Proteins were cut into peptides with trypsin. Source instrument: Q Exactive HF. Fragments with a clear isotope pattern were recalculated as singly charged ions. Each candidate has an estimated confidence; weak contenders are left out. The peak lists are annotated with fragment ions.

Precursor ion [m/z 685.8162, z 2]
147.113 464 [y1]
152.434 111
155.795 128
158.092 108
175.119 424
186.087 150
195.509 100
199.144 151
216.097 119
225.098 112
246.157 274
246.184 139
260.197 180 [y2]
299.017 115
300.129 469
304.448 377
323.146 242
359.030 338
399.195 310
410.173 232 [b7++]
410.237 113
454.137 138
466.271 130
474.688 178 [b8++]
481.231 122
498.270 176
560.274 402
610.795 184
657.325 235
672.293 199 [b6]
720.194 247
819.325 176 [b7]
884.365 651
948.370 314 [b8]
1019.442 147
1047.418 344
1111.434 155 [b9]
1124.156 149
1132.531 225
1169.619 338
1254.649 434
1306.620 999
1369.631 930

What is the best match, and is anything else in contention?
ARDEAEM(+15.99)EYLK
Assignment confidence: 0.99

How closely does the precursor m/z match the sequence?
With a calculated m/z of 685.8165, the error comes to -0.4 ppm.